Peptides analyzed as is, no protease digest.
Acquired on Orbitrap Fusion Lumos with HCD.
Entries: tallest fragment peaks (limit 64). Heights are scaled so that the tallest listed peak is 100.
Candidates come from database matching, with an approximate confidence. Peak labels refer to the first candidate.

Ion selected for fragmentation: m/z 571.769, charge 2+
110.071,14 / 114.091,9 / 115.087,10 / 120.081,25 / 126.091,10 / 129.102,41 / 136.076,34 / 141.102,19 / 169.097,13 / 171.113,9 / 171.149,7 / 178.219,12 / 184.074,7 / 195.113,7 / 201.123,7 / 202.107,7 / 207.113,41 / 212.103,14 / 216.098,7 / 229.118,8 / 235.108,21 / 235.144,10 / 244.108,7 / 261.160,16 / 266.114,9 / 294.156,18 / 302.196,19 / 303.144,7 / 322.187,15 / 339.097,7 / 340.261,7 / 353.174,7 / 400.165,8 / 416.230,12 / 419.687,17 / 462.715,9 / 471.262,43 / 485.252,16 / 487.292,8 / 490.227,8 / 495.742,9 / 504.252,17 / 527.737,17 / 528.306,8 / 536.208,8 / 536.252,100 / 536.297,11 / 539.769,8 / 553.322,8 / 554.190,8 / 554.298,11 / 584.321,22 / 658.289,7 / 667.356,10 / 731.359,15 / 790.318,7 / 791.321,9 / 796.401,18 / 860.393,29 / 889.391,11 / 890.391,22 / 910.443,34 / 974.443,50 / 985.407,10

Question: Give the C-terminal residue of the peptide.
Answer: Phenylalanine, F.

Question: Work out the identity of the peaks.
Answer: {"322.187": "y2", "485.252": "y3", "584.321": "y4", "731.359": "y5", "860.393": "y6", "974.443": "y7", "536.252": "y8^2+", "169.097": "b2", "658.289": "b6", "667.356": "y5-CH4SO", "796.401": "y6-CH4SO", "910.443": "y7-CH4SO", "504.252": "y8-CH4SO^2+", "527.737": "y8-NH3^2+", "266.114": "b3-NH3", "141.102": "a2", "539.769": "prec-CH4SO^2+", "120.081": "immonium F", "136.076": "immonium Y"}

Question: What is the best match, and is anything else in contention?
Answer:
1. APNEM[Oxidation]VYRF (prob. 99%)

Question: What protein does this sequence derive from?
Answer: Kinesin-like protein KIF2A (KIF2A, O00139), residues 284 to 292.

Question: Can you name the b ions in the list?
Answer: b2 and b6.

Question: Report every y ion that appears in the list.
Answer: y2, y3, y4, y5, y6, y7 and y8.

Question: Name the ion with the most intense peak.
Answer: At m/z 536.252: y8^2+, corresponding to the last 8 residues (PNEMVYRF), charge 2+.